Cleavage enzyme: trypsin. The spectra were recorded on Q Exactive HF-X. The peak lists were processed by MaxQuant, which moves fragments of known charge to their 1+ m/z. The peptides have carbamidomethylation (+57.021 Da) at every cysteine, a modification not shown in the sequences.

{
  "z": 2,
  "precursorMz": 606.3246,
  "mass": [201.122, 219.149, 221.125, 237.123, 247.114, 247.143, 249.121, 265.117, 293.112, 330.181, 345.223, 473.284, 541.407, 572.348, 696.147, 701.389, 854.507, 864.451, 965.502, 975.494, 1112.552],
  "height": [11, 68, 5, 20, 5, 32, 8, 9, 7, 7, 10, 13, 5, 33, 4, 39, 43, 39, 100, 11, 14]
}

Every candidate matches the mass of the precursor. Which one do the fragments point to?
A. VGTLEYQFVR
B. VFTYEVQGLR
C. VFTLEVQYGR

Option: B; peptide: VFTYEVQGLR. b and y ions matched in the spectrum: 1 for A, 7 for B and 4 for C.

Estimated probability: 0.99
Matched peaks: 345.22 y3, 473.28 y4, 572.35 y5, 701.39 y6, 864.45 y7, 965.50 y8, 247.14 b2, 330.18 b3-H2O, 219.15 a2, 221.13 int FT-CO, 237.12 int TY-CO, 249.12 int FT, 265.12 int TY, 293.11 int YE